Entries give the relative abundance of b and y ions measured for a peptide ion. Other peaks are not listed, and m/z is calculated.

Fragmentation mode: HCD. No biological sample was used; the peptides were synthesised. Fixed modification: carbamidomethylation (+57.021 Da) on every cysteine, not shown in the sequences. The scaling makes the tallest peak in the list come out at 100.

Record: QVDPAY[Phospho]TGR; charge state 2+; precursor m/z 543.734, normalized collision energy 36
<pre>
(175.119,6) y1
(228.134,4) b2
(232.140,6) y2
(333.188,11) y3
(343.161,2) b3
(372.657,46) y6++
(430.171,2) y7++
(576.218,20) y4
(647.255,27) y5
(744.308,100) y6
(859.335,18) y7
(958.403,2) y8
</pre>

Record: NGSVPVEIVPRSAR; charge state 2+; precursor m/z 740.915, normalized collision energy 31
<pre>
(172.072,17) b2
(175.119,21) y1
(259.104,33) b3
(333.188,5) y3
(358.172,5) b4
(399.751,12) y7++
(464.272,2) y8++
(562.333,100) y10++
(586.342,15) y5
(611.867,13) y11++
(655.383,9) y12++
(683.336,4) b7
(683.894,6) y13++
(685.410,7) y6
(798.494,11) y7
(927.537,4) y8
(1026.605,2) y9
(1123.658,67) y10
(1306.711,10) b13
</pre>

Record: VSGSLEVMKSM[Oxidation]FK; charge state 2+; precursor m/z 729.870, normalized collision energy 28
<pre>
(147.113,19) y1
(187.108,19) b2
(294.181,13) y2
(331.161,19) b4
(441.217,6) y3
(444.245,10) b5
(508.251,6) y8++
(528.249,32) y4
(564.793,13) y9++
(573.288,29) b6
(608.309,16) y10++
(636.820,58) y11++
(656.344,26) y5
(672.356,16) b7
(680.336,100) y12++
(787.384,65) y6
(803.397,19) b8
(886.453,55) y7
(1015.495,61) y8
(1018.524,19) b10
(1128.579,19) y9
(1215.611,10) y10
(1272.633,19) y11
(1312.628,6) b12
</pre>

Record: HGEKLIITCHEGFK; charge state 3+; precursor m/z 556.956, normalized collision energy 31
<pre>
(147.113,36) y1
(195.088,14) b2
(283.158,18) b5++
(294.181,7) y2
(324.130,14) b3
(339.700,46) b6++
(351.203,18) y3
(389.171,4) y6++
(396.242,14) b7++
(439.695,18) y7++
(446.766,4) b8++
(452.225,25) b4
(480.245,21) y4
(496.237,25) y8++
(552.779,7) y9++
(565.309,32) b5
(595.311,11) b10++
(617.304,36) y5
(659.832,14) b11++
(678.393,46) b6
(688.343,14) b12++
(761.877,18) b13++
(766.401,18) y13++
(777.335,39) y6
(791.477,4) b7
(878.383,100) y7
(991.467,50) y8
(1104.551,11) y9
</pre>

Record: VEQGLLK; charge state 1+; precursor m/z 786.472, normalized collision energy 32
<pre>
(147.113,18) y1
(229.118,25) b2
(260.197,55) y2
(357.177,23) b3
(373.281,26) y3
(414.198,100) b4
(430.302,75) y4
(527.282,68) b5
(558.361,58) y5
(640.366,16) b6
(687.404,13) y6
</pre>

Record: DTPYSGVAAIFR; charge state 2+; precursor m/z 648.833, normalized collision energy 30
<pre>
(175.119,2) y1
(217.082,9) b2
(314.135,2) b3
(322.187,7) y2
(435.271,4) y3
(477.198,2) b4
(506.309,12) y4
(540.795,100) y10++
(564.230,2) b5
(577.346,26) y5
(676.414,7) y6
(733.436,37) y7
(820.468,85) y8
(983.531,31) y9
(1080.584,26) y10
</pre>

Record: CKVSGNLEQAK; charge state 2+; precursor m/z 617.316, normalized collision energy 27
<pre>
(218.150,17) y2
(289.133,58) b2
(346.208,17) y3
(388.201,67) b3
(475.233,17) b4
(537.301,17) y10++
(759.382,33) b7
(846.432,100) y8
(945.500,100) y9
</pre>

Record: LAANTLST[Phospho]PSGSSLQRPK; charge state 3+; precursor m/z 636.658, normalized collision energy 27
<pre>
(147.113,11) y1
(185.128,78) b2
(244.166,14) y2
(256.166,17) b3
(370.208,7) b4
(471.256,9) b5
(528.793,50) y10++
(619.300,9) y11++
(662.816,44) y12++
(719.359,55) y13++
(769.882,45) y14++
(826.904,37) y15++
(862.422,100) y16++
(872.495,9) y8
(897.941,38) y17++
(1056.580,29) y10
</pre>

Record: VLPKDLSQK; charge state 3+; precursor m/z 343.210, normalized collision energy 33
<pre>
(147.113,50) y1
(213.160,19) b2
(275.171,16) y2
(359.708,11) y6++
(362.203,53) y3
(408.235,48) y7++
(464.777,1) y8++
(475.287,39) y4
(590.314,100) y5
(718.409,84) y6
(815.462,11) y7
</pre>

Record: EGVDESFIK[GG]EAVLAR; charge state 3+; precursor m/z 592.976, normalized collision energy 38
<pre>
(175.119,26) y1
(187.071,12) b2
(246.156,19) y2
(286.140,2) b3
(359.240,42) y3
(401.167,3) b4
(450.767,15) y7++
(458.309,52) y4
(507.309,9) y8++
(529.346,80) y5
(580.843,1) y9++
(617.241,2) b6
(624.359,1) y10++
(658.388,100) y6
(877.394,1) b8
(900.526,48) y7
(1013.610,17) y8
(1160.679,6) y9
(1247.711,3) y10
</pre>